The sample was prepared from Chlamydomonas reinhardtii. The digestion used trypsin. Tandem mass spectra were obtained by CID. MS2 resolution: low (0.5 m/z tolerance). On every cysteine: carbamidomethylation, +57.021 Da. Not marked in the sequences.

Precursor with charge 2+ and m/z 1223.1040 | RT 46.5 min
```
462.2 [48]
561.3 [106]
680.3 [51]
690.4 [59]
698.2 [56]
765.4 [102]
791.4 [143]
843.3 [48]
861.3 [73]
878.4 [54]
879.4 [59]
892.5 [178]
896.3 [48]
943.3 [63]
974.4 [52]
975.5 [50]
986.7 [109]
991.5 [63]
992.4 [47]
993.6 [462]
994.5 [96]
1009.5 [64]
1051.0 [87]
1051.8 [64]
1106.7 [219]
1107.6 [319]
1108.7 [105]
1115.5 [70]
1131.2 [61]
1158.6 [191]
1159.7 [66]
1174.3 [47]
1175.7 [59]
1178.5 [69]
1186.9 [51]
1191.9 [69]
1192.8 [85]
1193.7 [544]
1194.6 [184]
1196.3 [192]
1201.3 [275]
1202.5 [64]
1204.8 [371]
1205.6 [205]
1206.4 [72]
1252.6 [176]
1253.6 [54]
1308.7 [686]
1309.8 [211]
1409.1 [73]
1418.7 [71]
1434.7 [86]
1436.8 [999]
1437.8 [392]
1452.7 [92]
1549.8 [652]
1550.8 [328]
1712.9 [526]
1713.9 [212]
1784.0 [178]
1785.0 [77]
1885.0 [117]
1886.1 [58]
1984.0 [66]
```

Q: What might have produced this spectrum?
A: TNEESTAYIKDSITTTEVSISR (99%)

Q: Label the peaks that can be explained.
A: 462.2 = y4; 561.3 = b5 or y5; 690.4 = y6; 791.4 = y7; 878.4 = b8-18; 879.4 = b8-17; 892.5 = y8; 896.3 = b8; 986.7 = y18^2+; 991.5 = b9-18; 993.6 = y9; 994.5 = y9 isotope; 1009.5 = b9; 1051.0 = y19^2+; 1106.7 = y10; 1115.5 = y20^2+; 1175.7 = y11-18; 1193.7 = y11; 1194.6 = y11 isotope; 1252.6 = b11; 1253.6 = b11 isotope; 1308.7 = y12; 1309.8 = y12 isotope; 1418.7 = y13-18; 1434.7 = b13-18; 1436.8 = y13; 1437.8 = y13 isotope; 1452.7 = b13; 1549.8 = y14; 1550.8 = y14 isotope; 1712.9 = y15; 1713.9 = y15 isotope; 1784.0 = y16; 1785.0 = y16 isotope; 1885.0 = y17 or b17; 1984.0 = b18

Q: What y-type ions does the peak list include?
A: y4, y6, y7, y8, y9, y10, y11, y12, y13, y14, y15, y16, y18, y19 and y20.